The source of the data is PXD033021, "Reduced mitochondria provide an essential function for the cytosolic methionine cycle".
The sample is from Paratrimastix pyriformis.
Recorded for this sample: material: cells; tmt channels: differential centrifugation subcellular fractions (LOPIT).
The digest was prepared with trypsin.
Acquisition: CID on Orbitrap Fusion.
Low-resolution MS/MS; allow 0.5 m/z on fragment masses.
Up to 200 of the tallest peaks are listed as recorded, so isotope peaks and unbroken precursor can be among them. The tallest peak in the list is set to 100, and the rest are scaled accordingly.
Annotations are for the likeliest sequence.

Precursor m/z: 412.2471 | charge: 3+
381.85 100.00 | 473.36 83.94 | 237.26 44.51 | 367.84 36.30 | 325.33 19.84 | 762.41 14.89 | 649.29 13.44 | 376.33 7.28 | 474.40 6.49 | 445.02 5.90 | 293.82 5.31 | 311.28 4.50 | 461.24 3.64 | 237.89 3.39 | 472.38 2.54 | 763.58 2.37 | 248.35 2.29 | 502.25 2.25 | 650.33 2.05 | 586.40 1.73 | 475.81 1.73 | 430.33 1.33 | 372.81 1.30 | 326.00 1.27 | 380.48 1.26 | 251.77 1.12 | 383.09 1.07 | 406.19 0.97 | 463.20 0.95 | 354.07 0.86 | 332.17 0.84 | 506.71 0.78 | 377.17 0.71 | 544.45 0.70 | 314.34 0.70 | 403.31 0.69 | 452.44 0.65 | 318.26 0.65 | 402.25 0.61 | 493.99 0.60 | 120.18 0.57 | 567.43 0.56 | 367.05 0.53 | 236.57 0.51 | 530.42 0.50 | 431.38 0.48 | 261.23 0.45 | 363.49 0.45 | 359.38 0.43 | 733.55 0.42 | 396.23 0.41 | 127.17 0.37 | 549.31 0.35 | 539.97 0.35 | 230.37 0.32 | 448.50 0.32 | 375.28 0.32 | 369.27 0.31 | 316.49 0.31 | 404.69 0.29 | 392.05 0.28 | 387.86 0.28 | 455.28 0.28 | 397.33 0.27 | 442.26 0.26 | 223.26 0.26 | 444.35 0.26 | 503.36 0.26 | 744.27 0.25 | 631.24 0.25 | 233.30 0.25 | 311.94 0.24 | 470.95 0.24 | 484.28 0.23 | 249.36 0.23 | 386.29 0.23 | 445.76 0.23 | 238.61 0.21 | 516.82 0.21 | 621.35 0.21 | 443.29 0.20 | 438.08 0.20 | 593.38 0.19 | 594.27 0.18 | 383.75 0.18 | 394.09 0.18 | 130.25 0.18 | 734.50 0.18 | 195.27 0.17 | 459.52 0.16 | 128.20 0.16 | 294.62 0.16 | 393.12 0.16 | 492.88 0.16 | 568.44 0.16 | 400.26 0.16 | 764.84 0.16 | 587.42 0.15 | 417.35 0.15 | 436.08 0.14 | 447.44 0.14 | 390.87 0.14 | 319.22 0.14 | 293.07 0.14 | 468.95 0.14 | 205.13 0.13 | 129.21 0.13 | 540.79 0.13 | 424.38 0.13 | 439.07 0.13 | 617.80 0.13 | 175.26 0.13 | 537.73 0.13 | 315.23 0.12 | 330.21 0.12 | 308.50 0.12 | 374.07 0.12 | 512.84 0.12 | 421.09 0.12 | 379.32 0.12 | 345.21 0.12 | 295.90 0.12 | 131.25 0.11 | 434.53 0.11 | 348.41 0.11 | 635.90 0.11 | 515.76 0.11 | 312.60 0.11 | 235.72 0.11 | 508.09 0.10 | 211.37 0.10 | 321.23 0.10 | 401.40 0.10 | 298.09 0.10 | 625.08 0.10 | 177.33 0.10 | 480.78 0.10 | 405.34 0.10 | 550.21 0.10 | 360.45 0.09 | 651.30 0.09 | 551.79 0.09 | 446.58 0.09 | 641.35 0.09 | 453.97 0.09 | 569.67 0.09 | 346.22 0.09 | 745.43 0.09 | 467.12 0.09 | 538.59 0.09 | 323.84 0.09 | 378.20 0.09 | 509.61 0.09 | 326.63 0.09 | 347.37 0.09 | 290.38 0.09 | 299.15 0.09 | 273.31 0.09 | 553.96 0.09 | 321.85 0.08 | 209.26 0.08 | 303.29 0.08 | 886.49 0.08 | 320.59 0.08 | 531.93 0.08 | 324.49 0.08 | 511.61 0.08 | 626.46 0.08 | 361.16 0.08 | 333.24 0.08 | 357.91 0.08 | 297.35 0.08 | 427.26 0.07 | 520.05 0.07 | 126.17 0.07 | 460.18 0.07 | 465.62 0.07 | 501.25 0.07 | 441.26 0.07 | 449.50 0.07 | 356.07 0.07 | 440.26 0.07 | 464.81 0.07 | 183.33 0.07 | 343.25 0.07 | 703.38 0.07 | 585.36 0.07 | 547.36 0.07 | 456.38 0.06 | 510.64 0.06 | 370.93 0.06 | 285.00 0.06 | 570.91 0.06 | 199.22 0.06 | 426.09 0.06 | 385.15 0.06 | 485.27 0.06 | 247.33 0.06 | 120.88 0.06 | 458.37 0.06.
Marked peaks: 376.33 = y1 +K[+229.1629] | 473.36 = y2 +P | 237.26 = y2++ | 293.82 = y3++ +L | 502.25 = b5 | 649.29 = b6 +F | 325.33 = b6++ | 762.41 = b7 +L | 381.85 = b7++ | 377.17 = y1 M+1 | 474.40 = y2 M+1 | 503.36 = b5 M+1 | 650.33 = b6 M+1 | 763.58 = b7 M+1
First choice: HGHLGFLPK[+229.1629] (prob. 0.99)
Modified residues: a TMT 6/10/11-plex tag on K9
Precursor mass error: +0.8 ppm
Matched intensity: 74%
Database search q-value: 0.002
Source protein: 60S ribosomal protein L3 (PAPYR_9099, A0ABQ8UBZ4)
Protein positions: 11-19
Taxon: Paratrimastix pyriformis
Measured neutral mass: 1233.719 Da
Order not shown by the fragments: H1-G5